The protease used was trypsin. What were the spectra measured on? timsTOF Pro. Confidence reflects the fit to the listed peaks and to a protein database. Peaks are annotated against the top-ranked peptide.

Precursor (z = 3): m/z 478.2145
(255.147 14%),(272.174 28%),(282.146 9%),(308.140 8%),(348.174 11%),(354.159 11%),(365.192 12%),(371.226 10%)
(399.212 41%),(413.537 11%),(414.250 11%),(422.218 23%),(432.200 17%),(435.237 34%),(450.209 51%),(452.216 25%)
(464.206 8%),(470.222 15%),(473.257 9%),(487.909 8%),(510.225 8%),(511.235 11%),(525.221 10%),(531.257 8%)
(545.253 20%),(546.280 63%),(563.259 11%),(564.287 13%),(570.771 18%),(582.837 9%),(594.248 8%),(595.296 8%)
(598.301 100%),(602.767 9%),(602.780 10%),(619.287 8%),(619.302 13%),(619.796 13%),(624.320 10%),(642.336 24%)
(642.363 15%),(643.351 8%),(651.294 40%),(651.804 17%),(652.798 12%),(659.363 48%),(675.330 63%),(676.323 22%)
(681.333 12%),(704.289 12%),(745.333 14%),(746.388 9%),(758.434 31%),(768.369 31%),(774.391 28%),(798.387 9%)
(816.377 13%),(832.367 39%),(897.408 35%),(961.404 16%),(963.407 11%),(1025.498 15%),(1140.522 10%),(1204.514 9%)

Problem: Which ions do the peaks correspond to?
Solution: y2+ = 272.174, y3+ = 435.237, y4+ = 598.301, y5+ = 745.333, y6+ = 832.367, y7+ = 961.404, y8++ = 545.253, y9+ = 1204.514, y9++ = 602.767, y10++ = 651.294, y2-NH3+ = 255.147, y5-CH4SO+ = 681.333, y6-CH4SO+ = 768.369, y7-CH4SO+ = 897.408, y8-CH4SO+ = 1025.498, y9-CH4SO++ = 570.771, y9-NH3++ = 594.248, internal PDKE = 470.222, internal PDKESM[Oxidation] = 704.289

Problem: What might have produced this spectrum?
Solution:
1. MPDKESM[Oxidation]YYPR 99%